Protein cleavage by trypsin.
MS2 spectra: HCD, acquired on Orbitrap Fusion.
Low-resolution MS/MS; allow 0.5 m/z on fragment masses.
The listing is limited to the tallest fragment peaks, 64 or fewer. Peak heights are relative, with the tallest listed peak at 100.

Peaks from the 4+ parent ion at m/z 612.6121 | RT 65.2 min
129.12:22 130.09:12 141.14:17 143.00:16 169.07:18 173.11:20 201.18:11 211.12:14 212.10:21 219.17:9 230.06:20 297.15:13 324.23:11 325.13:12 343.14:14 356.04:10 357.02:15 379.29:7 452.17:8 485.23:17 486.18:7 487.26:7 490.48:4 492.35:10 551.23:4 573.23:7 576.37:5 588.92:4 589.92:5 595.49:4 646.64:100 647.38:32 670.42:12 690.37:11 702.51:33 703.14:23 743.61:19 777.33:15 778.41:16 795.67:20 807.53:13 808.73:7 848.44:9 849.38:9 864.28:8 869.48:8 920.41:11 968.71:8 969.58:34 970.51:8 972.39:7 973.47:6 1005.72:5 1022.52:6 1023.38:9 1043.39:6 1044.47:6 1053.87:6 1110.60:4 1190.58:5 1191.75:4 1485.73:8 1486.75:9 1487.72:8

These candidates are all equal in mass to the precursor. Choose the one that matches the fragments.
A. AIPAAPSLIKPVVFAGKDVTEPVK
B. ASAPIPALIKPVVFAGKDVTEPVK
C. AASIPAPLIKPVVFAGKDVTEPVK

C.

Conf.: 0.99
Peak labels: 129.12 -> y1-18, 143.00 -> b2, 212.10 -> b3-18, 230.06 -> b3, 325.13 -> b4-18 or y3-18, 343.14 -> y3 or b4, 573.23 -> y5, 576.37 -> y16^3+, 646.64 -> y18^3+, 670.42 -> y19^3+, 702.51 -> y20^3+ or b21^3+, 703.14 -> b14^2+, 743.61 -> y14^2+, 807.53 -> y15^2+, 864.28 -> y16^2+, 920.41 -> y17^2+, 969.58 -> y18^2+, 972.39 -> y9, 1043.39 -> y10, 1190.58 -> y11, 1191.75 -> y11 M+1, 1485.73 -> y14, 1486.75 -> y14 M+1